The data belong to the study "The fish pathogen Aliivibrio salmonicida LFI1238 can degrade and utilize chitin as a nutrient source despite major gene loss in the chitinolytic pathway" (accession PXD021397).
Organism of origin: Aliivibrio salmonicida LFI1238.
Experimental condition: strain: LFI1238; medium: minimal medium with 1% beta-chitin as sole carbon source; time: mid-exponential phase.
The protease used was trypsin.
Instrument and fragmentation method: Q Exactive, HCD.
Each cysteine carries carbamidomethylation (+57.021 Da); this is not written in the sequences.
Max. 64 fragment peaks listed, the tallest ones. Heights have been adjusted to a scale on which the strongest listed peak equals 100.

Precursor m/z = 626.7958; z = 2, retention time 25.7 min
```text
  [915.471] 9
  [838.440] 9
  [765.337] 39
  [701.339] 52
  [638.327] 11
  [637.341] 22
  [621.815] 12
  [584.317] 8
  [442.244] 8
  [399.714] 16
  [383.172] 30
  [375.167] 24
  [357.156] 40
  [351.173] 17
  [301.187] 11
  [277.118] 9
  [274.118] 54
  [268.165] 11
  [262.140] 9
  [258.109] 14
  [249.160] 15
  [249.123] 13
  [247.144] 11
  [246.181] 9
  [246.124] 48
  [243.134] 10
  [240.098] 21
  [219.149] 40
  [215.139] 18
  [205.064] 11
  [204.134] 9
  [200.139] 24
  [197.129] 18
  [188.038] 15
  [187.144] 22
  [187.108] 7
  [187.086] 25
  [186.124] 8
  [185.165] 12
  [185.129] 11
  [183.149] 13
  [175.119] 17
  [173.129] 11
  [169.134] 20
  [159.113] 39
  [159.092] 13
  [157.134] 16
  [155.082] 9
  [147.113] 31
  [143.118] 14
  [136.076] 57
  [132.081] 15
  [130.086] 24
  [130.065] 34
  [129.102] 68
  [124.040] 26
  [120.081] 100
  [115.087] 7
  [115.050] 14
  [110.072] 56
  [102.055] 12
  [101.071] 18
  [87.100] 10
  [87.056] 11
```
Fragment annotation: 175.119 [y1], 765.337 [y6], 383.172 [y6++], 274.118 [b2], 375.167 [b3], 701.339 [y6-CH4SO], 351.173 [y6-CH4SO++], 915.471 [y8-CH4SO], 357.156 [b3-H2O], 246.124 [a2], 101.071 [imm(Q)], 159.092 [imm(W)]
What it could be:
- SWTLPM[+15.9949]AM[+15.9949]QR (confidence 0.90)
Chemical formula: C53H85N15O16S2 | Calculated monoisotopic mass: 1251.5740 Da | Matched intensity: 26% | Backbone bonds with an ion: 4 of 9 | Protein's organism: Aliivibrio salmonicida | Measured neutral mass: 1251.577 Da | Residues the ladder does not order: S1-W2, P5-Q9